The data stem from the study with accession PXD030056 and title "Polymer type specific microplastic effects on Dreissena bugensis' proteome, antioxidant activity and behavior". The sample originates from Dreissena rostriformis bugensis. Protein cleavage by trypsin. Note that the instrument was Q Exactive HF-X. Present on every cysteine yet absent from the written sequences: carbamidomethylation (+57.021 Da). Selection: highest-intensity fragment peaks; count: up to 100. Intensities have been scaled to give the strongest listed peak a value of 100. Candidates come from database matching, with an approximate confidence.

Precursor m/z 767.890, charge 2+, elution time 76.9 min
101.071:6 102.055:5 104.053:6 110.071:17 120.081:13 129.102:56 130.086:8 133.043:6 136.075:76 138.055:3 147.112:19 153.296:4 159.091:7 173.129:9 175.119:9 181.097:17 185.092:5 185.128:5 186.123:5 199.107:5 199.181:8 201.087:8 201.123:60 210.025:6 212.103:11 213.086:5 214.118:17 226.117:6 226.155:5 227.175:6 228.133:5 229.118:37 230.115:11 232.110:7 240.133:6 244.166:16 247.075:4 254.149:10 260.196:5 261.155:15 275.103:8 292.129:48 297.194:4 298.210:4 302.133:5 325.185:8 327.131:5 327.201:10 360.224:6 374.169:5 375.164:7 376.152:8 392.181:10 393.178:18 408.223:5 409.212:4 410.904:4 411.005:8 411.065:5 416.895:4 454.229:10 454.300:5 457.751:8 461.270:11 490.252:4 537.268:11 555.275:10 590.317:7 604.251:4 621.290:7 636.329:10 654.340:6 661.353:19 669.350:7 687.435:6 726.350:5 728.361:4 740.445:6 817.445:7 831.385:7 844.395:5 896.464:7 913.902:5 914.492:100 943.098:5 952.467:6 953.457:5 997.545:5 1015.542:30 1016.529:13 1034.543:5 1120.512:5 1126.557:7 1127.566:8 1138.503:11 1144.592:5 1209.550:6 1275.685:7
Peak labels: none made
First choice: no peptide assigned